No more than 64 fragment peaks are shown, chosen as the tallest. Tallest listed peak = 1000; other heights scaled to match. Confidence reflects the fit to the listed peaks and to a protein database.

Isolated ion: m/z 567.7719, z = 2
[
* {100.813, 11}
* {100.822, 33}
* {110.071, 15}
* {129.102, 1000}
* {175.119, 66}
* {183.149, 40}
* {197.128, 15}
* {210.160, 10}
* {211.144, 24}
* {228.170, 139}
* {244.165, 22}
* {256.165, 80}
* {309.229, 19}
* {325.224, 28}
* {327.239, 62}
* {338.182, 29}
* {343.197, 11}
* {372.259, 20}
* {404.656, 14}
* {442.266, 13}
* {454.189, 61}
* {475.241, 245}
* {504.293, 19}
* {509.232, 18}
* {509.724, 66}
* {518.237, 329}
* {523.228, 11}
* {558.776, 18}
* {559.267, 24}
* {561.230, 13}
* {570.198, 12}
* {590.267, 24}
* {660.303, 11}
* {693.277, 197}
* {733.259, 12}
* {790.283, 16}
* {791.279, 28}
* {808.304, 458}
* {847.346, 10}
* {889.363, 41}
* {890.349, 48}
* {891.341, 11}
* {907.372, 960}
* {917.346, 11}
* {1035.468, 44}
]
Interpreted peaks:
imm H	110.071
y1	175.119
b2-H2O	210.160
b2-NH3	211.144
b2	228.170
b3-H2O	309.229
b3	327.239
y2	338.182
internal KVD	343.197
y6²⁺	404.656
b4	442.266
y7²⁺	454.189
y3	475.241
y8-H2O²⁺	509.232
y8-NH3²⁺	509.724
y8²⁺	518.237
y4	590.267
b6	660.303
y5	693.277
y6-NH3	791.279
y6	808.304
y7-H2O	889.363
y7-NH3	890.349
y7	907.372
y8	1035.468
Match: VKVDCDHYR
Est. probability: 99%
Monoisotopic mass: 1133.5288 Da
Error: +0.4 ppm
Residues whose order the peaks leave open: none

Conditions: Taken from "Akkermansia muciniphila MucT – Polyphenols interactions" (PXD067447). Sample from Akkermansia muciniphila ATCC BAA-835. Recorded for this sample: strain: MucT (ATCC BAA-835); material: cells; medium: basal medium; treatment: vehicle control; time: 21 h. Proteolysis: trypsin. The fragmentation method was HCD, and the measurements were made on Orbitrap Exploris 480.